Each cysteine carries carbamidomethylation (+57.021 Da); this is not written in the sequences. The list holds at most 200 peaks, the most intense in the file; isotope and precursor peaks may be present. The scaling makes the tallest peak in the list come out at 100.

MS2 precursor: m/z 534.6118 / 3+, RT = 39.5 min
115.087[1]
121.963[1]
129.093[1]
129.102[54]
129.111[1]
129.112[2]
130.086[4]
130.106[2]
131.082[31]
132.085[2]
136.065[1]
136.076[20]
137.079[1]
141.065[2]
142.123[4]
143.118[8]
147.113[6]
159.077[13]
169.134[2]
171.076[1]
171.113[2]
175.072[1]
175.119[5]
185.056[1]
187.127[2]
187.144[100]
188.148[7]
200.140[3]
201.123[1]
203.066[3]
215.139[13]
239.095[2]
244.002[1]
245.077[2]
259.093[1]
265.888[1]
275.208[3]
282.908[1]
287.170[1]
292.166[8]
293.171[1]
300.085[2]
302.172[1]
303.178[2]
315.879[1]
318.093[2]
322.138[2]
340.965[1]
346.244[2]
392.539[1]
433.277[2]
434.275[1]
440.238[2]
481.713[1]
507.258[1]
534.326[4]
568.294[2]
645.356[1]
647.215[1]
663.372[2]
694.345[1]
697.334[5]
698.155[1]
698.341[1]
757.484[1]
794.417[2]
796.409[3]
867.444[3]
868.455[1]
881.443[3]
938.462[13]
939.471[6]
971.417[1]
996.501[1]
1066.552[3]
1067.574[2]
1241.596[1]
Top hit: TLSAYKGSMETSAKK (0.99)
Formula: C68H116N18O24S
Precursor mass error: +0.3 ppm
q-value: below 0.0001
Source protein: G domain-containing protein (LtaPh_3551800, A0A640KTU8)
Organism: Leishmania tarentolae
Neutral mass: 1600.814 Da
Residues the ladder does not order: T1-L2, A4-Y5, E10-T11
Ion assignments:
mz,ion
129.102,y1-18
130.086,y1-17
136.076,imm Y
137.079,imm Y isotope
147.113,y1
187.144,a2
188.148,a2 isotope
200.140,internal-AK
201.123,internal-LS
215.139,b2
275.208,y2
287.170,internal-SAK
292.166,internal-YK
293.171,internal-YK isotope
302.172,b3
322.138,internal-SAY
346.244,y3
433.277,y4
645.356,y6-18
663.372,y6
694.345,y13^2+
794.417,y7
881.443,y8
938.462,y9
939.471,y9 isotope
1066.552,y10
Likely interfering peptide: SADSDEEAVEQHQR, charge 3, m/z 534.23; its peaks: b2 159.077, y1 175.119, y2 303.178, y3 440.238, y4 568.294, y5 697.334, y6 796.409, y7 867.444

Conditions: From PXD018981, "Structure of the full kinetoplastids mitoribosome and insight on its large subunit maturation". The study covers Leishmania tarentolae and Trypanosoma cruzi cruzi. Digestion enzyme: trypsin. The measurements used Q Exactive as the mass spectrometer and HCD for fragmentation.